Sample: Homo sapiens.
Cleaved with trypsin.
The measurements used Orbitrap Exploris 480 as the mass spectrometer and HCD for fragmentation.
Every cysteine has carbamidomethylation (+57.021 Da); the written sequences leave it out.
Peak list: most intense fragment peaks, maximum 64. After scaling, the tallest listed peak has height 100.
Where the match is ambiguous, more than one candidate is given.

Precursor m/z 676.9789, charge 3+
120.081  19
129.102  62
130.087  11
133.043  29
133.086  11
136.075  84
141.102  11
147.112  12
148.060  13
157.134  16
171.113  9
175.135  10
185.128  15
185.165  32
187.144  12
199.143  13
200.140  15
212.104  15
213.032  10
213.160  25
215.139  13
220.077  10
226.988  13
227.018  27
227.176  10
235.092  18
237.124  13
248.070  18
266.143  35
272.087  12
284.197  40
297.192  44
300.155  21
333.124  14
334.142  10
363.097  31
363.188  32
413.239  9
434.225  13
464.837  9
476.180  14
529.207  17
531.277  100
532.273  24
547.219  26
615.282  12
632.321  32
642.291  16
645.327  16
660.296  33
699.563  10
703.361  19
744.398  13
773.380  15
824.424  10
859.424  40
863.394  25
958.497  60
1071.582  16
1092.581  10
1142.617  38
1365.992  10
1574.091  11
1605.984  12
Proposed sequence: SCDLALLETYCATPAKSE 99%
PTMs: only the fixed ones; Chemical formula: C85H137N21O32S2; Precursor mass error: -1.5 ppm; Intensity explained: 48%; Bonds covered: 14 of 17; Source protein: Insulin-like growth factor 2 (IGF2, P01344); Location: 74-91; Species: Homo sapiens; Cleavage: one end was not made by the enzyme; Residues the ladder does not order: S1-C2, E8-Y10
Peak assignments: 133.043 = imm(C(cam)), 136.075 = imm(Y), 148.060 = y1+, 220.077 = a2+, 235.092 = y2+, 248.070 = b2+, 266.143 = y5++, 297.192 = internal PAK, 300.155 = internal DLA, 333.124 = internal CAT, 363.097 = b3+, 363.188 = y3+, 413.239 = internal DLAL, 434.225 = y4+, 476.180 = b4+, 529.207 = b5-H2O+, 531.277 = y5+, 547.219 = b5+, 632.321 = y6+, 642.291 = b6-H2O+, 660.296 = b6+, 703.361 = y7+, 773.380 = b7+, 863.394 = y8+